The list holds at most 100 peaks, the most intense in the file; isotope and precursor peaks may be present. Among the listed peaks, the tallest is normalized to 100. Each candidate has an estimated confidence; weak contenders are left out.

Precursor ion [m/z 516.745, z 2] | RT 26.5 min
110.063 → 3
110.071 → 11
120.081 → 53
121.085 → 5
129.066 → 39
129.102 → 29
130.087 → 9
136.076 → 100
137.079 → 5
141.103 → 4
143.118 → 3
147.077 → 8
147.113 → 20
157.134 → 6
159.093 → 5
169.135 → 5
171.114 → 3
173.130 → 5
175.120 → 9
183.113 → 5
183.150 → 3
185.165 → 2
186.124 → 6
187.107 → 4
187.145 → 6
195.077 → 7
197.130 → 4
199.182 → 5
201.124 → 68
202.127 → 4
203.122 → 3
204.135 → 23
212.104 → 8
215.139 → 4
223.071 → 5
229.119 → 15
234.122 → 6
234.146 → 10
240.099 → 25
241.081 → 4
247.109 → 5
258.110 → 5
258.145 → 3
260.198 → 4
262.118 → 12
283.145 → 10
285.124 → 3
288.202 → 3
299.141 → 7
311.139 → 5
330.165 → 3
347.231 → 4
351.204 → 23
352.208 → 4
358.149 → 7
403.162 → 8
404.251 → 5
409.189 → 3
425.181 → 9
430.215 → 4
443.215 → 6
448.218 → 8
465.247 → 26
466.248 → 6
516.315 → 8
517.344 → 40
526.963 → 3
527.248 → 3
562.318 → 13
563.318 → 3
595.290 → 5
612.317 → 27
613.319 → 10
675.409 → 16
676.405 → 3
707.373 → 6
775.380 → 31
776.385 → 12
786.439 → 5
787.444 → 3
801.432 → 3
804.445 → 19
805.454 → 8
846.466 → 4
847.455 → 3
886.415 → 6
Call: EQYFNFGK
Match probability: 99%
Could also be: none in contention
PTMs: none
Calculated monoisotopic mass: 1031.4712 Da
Intensity explained: 53%
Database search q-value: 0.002
Precursor neutral mass: 1031.475 Da
Order taken from the database: E1-Q2
Peak annotations: F immonium = 120.081 | F immonium+i = 121.085 | y1-18 = 129.102 | y1-17 = 130.087 | Y immonium = 136.076 | Y immonium+i = 137.079 | y1 = 147.113 | y2-18 = 186.124 | y2-17 = 187.107 | y2 = 204.135 | internal FN-28 = 234.122 | b2-18 = 240.099 | b2-17 = 241.081 | b2 = 258.110 | internal FN = 262.118 | internal YF-28 = 283.145 | internal YF = 311.139 | y3 = 351.204 | y3+i = 352.208 | b3-18 = 403.162 | internal FNF = 409.189 | internal YFN = 425.181 | y4-17 = 448.218 | y4 = 465.247 | y4+i = 466.248 | y5-17 = 595.290 | y5 = 612.317 | y5+i = 613.319 | y6 = 775.380 | y6+i = 776.385 | y7-17 = 886.415

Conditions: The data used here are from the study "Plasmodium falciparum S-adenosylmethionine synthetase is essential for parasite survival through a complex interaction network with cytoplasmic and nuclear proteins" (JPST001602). Experimental condition: organism: Plasmodium falciparum; strain: NF54; extract: streptavidin pull-down of biotinylated proteins; method: nanoLC-MS/MS Orbitrap Exploris 480 DDA positive mode. The protease used was trypsin. Fragmentation method: HCD.